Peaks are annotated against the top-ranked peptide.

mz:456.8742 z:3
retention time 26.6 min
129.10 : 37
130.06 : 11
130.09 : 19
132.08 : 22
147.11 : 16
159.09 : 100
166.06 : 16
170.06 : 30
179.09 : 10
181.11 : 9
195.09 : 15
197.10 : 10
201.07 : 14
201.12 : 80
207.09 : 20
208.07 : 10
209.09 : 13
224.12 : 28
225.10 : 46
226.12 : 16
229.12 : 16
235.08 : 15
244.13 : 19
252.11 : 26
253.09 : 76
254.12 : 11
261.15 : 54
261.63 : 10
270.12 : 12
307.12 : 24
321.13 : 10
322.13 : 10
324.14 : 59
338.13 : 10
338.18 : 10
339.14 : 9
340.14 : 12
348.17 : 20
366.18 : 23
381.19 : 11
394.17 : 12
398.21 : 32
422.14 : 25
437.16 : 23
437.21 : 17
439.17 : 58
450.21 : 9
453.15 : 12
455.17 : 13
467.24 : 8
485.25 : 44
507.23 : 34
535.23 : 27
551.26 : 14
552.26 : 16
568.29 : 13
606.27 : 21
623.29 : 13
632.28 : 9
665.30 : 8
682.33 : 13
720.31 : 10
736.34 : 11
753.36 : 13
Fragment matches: y1-H2O (129.10) | y1-NH3 (130.09) | y1 (147.11) | immonium W (159.09) | y2-NH3 (244.13) | y2 (261.15) | internal SHN-H2O (321.13) | b2 (324.14) | internal SHN (339.14) | internal HDI (366.18) | y3-NH3 (381.19) | y3 (398.21) | internal HDIA (437.21) | b3 (439.17) | y4-H2O (467.24) | y4 (485.25) | b4 (552.26) | y5-CH4SO (568.29) | b5 (623.29) | y5 (632.28) | y6-CH4SO (682.33) | b6-NH3 (720.31) | y7-CH4SO (753.36)
Top candidate: WHDIANM[+15.9949]SHNK
Est. probability: 0.99
PTMs: oxidation on M7; Elemental formula: C58H85N19O18S; Calculated monoisotopic mass: 1367.6041 Da; Precursor mass error: -2.4 ppm; Explained intensity: 43%; Cleavages seen: 9 of 10; Protein: Tyrosine-protein phosphatase non-receptor type 21 (PTPN21, Q16825); Residues: 256-266; Organism: Homo sapiens; Precursor neutral mass: 1367.601 Da; Order not fixed by the main ion series: W1-H2

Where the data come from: Digested with trypsin. Instrument of acquisition: Orbitrap Fusion.